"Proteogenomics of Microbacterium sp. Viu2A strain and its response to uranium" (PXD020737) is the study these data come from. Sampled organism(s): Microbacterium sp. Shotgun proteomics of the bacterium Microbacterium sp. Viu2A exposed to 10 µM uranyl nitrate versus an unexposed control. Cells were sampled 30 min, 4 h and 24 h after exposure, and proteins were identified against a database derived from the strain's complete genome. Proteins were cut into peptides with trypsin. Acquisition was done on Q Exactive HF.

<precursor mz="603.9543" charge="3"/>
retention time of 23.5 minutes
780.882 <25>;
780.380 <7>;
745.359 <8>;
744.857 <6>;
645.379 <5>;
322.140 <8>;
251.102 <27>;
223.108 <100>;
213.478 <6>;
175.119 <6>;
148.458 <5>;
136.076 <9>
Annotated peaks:
175.119	y1
645.379	y5
744.857	y14++
780.380	y15++
251.102	b2
322.140	b3
223.108	a2
136.076	Imm-Y
745.359	y14++ iso1
First choice: SYAAENSQGAADQVSRR
Reliability: 90%
Next best: nothing close
Mods: none | Elemental formula: C72H116N26O29 | Calculated mass: 1808.8402 Da | Explained intensity: 83% | Bonds covered: 4 of 16 | Measured neutral mass: 1808.841 Da | Order taken from the database: S1-Y2, A4-D12, Q13-R16